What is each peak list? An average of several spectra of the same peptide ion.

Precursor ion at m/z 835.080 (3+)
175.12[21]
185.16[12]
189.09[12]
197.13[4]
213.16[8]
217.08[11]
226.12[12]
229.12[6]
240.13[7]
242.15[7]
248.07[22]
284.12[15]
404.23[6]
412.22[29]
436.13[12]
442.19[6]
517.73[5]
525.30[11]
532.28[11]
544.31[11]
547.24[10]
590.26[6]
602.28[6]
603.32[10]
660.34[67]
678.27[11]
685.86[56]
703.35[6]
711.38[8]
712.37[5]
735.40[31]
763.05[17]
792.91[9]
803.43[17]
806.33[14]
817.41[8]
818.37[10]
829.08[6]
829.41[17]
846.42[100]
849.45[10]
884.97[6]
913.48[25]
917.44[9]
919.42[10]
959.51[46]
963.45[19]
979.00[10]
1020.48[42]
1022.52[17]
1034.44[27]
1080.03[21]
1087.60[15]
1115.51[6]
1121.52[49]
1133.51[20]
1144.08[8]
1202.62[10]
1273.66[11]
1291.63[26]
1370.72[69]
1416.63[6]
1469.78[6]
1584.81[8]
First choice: SEKDSMGAIDVPADKLWGAQTQR [firm]
Elemental formula: C106H171N31O37S
Monoisotopic mass: 2502.2173 Da
Share of listed intensity explained: 75%
Source protein: Fumarate hydratase class II (fumC, P05042)
Position in protein: 6-28
Order not fixed by the main ion series: S1-E2, T21-Q22
Annotated peaks:
m/z 175.12: y1
m/z 189.09: a2
m/z 197.13: VP internal
m/z 217.08: b2
m/z 229.12: ID internal
m/z 242.15: GAI internal
m/z 284.12: PAD internal
m/z 404.23: y3
m/z 412.22: PADK internal
m/z 442.19: b4-H2O
m/z 517.73: b10++
m/z 525.30: PADKL internal
m/z 532.28: y4
m/z 544.31: y9++
m/z 547.24: b5
m/z 603.32: y5
m/z 660.34: y6
m/z 678.27: b6
m/z 685.86: y12++
m/z 711.38: PADKLW internal
m/z 735.40: y13++
m/z 763.05: y21+++
m/z 792.91: y14++
m/z 806.33: b8
m/z 829.08: precursor-H2O+++
m/z 829.41: b16++
m/z 846.42: y7
m/z 849.45: y15++
m/z 884.97: y16++
m/z 913.48: y17++
m/z 919.42: b9
m/z 959.51: y8
m/z 979.00: y18++
m/z 1022.52: y19++
m/z 1034.44: b10
m/z 1080.03: y20++
m/z 1087.60: y9
m/z 1115.51: b11-H2O
m/z 1133.51: b11
m/z 1144.08: y21++
m/z 1202.62: y10
m/z 1273.66: y11
m/z 1370.72: y12
m/z 1416.63: b14
m/z 1469.78: y13
m/z 1584.81: y14

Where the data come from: Species of origin: Escherichia coli. Fragmentation type: HCD.